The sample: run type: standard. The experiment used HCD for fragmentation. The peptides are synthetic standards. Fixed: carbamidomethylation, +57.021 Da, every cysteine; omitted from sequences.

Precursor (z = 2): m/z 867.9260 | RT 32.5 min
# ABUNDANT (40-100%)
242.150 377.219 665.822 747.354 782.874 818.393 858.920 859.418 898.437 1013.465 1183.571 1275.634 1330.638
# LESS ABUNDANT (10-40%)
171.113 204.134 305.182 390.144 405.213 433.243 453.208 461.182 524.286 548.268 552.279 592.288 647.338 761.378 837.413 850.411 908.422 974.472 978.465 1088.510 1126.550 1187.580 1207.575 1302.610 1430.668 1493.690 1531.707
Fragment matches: 782.874 = y14^2, 1183.571 = y11, 747.354 = y13^2, 859.418 = precursor-NH3^2, 665.822 = y12^2, 242.150 = b3, 1330.638 = y12, 858.920 = precursor-H2O^2, 898.437 = y8, 1013.465 = y9, 818.393 = y15^2, 377.219 = a4, 305.182 = y3, 1302.610 = b12, 433.243 = y4, 548.268 = y5, 761.378 = y7, 204.134 = y2, 171.113 = b2, 592.288 = y11^2, 405.213 = b4, 1126.550 = y10, 1430.668 = b13, 1187.580 = b11, 524.286 = a5, 837.413 = b8, 1088.510 = b10, 647.338 = y6, 552.279 = b5, 1493.690 = y13, 1531.707 = b14, 974.472 = b9
Sequence: VAAYFGLDHNVDQTGK
How sure: confident
PTMs: none
Elemental formula: C77H115N21O25
Calculated monoisotopic mass: 1733.8373 Da
Mass error: +0.1 ppm
Cleavages seen: 14 of 15